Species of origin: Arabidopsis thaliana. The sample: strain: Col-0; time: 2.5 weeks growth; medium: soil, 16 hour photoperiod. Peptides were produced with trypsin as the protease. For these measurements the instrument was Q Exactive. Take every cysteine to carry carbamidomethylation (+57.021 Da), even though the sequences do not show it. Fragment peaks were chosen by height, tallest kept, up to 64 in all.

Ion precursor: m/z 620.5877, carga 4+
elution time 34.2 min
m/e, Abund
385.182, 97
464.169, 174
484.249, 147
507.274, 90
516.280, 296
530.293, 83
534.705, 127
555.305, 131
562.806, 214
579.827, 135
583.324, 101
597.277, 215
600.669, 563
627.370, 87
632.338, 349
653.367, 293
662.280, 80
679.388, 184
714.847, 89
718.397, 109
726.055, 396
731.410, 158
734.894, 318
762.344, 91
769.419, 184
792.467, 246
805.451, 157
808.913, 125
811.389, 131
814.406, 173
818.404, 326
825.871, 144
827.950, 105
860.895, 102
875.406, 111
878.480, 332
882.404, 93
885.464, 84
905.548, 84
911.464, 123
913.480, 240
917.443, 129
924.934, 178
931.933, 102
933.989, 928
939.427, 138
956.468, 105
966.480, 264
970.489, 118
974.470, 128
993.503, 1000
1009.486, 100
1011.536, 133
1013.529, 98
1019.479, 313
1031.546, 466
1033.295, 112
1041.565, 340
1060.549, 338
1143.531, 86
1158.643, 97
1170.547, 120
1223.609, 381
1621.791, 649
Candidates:
- TAIQAKPDSVYFVVSRGAEVDVK (90%)
Mods: none; Molecular formula: C111H179N29O35; Calculated mass: 2478.3118 Da; Precursor error: +4.0 ppm; Share of listed intensity explained: 18%; Bonds covered: 7 of 22; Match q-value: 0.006; Observed mass: 2478.322 Da
Peaks accounted for: {"y10++": 530.29, "y11++": 579.83, "y12++": 653.37, "y13++": 734.89, "y15++": 827.95, "y16++": 885.46, "y17++": 933.99, "b10": 1011.54, "y10-H2O": 1041.57, "y11": 1158.64}